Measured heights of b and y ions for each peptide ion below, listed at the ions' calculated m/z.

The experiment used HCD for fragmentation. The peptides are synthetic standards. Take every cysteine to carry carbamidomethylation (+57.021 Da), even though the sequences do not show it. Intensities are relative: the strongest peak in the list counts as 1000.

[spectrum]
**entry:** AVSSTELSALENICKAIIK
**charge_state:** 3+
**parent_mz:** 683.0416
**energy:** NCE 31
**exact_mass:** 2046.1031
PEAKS
[147.113,206] [y1] / [171.113,774] [b2] / [258.145,128] [b3] / [260.197,301] [y2]
[345.177,17] [b4] / [373.281,69] [y3] / [444.318,99] [y4] / [446.225,5] [b5]
[480.289,25] [y8(2+)] / [544.810,30] [y9(2+)] / [572.413,66] [y5] / [601.352,69] [y10(2+)]
[636.871,108] [y11(2+)] / [680.387,324] [y12(2+)] / [732.444,153] [y6] / [736.929,302] [y13(2+)]
[801.450,222] [y14(2+)] / [845.528,58] [y7] / [851.974,219] [y15(2+)] / [895.490,194] [y16(2+)]
[939.006,1000] [y17(2+)] / [959.571,170] [y8] / [1088.613,218] [y9] / [1201.697,158] [y10]
[1272.734,117] [y11] / [1359.766,201] [y12] / [1472.850,39] [y13]

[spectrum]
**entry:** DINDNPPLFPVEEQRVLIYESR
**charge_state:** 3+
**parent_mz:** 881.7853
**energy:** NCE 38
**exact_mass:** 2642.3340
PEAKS
[175.119,281] [y1] / [229.118,238] [b2] / [262.151,756] [y2] / [343.161,112] [b3]
[391.194,42] [y3] / [458.188,96] [b4] / [554.257,125] [y4] / [572.231,38] [b5]
[582.330,214] [y9(2+)] / [646.852,137] [y10(2+)] / [667.341,104] [y5] / [711.373,42] [y11(2+)]
[760.907,34] [y12(2+)] / [780.425,150] [y6] / [809.433,823] [y13(2+)] / [879.493,121] [y7]
[882.968,421] [y14(2+)] / [939.510,249] [y15(2+)] / [988.036,1000] [y16(2+)] / [1036.562,979] [y17(2+)]
[1093.584,139] [y18(2+)] / [1151.097,40] [y19(2+)] / [1163.653,46] [y9] / [1208.119,20] [y20(2+)]
[1292.696,27] [y10] / [1617.859,41] [y13]

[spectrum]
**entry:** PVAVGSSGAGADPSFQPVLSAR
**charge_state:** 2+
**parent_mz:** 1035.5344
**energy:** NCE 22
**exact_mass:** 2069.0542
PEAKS
[175.119,121] [y1] / [197.128,105] [b2] / [246.156,96] [y2] / [268.166,344] [b3]
[333.188,325] [y3] / [367.234,377] [b4] / [424.255,105] [b5] / [446.272,181] [y4]
[511.287,143] [b6] / [545.341,19] [y5] / [598.320,134] [b7] / [642.393,671] [y6]
[655.341,78] [b8] / [708.367,68] [y14(2+)] / [726.378,286] [b9] / [736.878,7] [y15(2+)]
[770.452,198] [y7] / [780.394,8] [y16(2+)] / [783.400,83] [b10] / [823.910,15] [y17(2+)]
[852.421,43] [y18(2+)] / [854.437,218] [b11] / [901.955,160] [y19(2+)] / [917.520,55] [y8]
[937.474,184] [y20(2+)] / [969.464,873] [b12] / [987.008,13] [y21(2+)] / [1004.552,24] [y9]
[1066.516,7] [b13] / [1101.605,1000] [y10] / [1153.548,19] [b14] / [1216.632,249] [y11]
[1287.669,73] [y12] / [1300.617,49] [b15] / [1344.691,246] [y13] / [1415.728,63] [y14]
[1428.675,135] [b16] / [1472.749,126] [y15] / [1559.781,74] [y16] / [1624.797,20] [b18]
[1646.813,47] [y17] / [1703.835,130] [y18] / [1737.881,28] [b19] / [1802.903,28] [y19]
[1824.913,9] [b20] / [1873.940,11] [y20] / [1895.950,9] [b21]

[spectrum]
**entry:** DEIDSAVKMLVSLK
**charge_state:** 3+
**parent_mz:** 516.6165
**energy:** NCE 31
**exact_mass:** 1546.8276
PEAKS
[147.113,156] [y1] / [245.077,457] [b2] / [260.197,71] [y2] / [347.229,137] [y3]
[358.161,8] [b3] / [409.762,57] [y7(2+)] / [446.297,112] [y4] / [459.296,36] [y8(2+)]
[494.815,87] [y9(2+)] / [538.331,395] [y10(2+)] / [559.381,86] [y5] / [595.844,788] [y11(2+)]
[652.386,1000] [y12(2+)] / [690.422,205] [y6] / [716.908,32] [y13(2+)] / [818.517,256] [y7]
[917.585,105] [y8] / [988.622,28] [y9] / [1075.654,49] [y10] / [1190.681,30] [y11]